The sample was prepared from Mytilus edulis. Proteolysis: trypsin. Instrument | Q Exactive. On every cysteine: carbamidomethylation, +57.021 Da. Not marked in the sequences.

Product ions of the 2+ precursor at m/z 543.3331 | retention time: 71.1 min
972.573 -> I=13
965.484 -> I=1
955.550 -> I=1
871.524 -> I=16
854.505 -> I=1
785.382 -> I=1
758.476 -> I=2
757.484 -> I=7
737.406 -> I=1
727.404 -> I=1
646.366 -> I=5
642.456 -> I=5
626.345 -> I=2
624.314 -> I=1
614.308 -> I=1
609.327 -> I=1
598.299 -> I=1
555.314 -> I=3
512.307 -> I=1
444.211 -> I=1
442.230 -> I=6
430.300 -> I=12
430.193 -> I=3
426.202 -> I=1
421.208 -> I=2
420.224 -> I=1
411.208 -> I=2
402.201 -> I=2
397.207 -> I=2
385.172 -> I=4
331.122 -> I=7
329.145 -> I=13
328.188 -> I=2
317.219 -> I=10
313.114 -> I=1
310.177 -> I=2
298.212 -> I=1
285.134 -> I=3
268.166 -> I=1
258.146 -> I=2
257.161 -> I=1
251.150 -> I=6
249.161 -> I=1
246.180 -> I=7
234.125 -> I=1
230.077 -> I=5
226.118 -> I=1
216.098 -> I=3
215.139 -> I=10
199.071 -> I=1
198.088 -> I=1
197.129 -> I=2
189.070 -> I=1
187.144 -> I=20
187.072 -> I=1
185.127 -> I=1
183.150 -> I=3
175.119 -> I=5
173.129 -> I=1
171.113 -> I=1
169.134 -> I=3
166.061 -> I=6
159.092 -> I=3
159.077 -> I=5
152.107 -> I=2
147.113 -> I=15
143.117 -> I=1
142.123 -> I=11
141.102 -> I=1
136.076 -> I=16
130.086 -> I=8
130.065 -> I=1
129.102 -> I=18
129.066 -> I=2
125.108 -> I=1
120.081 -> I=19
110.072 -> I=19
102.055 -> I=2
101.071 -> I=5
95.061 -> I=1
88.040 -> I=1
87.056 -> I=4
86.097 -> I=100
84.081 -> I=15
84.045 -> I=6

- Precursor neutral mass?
  The neutral mass is 1084.652 Da, from (m/z − 1.00728) × 2.

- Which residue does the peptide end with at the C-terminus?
  That is lysine (K).

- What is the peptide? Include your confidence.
  ITNDVILAVK
Confidence in the match: 0.99

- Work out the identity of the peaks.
  147.113 → y1
246.180 → y2
317.219 → y3
430.300 → y4
642.456 → y6
757.484 → y7
871.524 → y8
972.573 → y9
215.139 → b2
444.211 → b4
129.102 → y1-18
130.086 → y1-17
854.505 → y8-17
955.550 → y9-17
197.129 → b2-18
426.202 → b4-18
187.144 → a2
143.117 → internal AV-28
171.113 → internal AV
185.127 → internal LA
198.088 → internal TN-18
216.098 → internal TN
230.077 → internal ND
298.212 → internal ILA
313.114 → internal TND-18
328.188 → internal DVI
329.145 → internal NDV
331.122 → internal TND
430.193 → internal TNDV
442.230 → internal NDVI
84.081 → Imm-K-17
86.097 → Imm-L/I
87.056 → Imm-N
88.040 → Imm-D

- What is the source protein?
  STXBP1 (MEDL_53419, A0A8S3U5K4), residues 11 to 20; the same sequence is also encoded elsewhere (other genes: 1).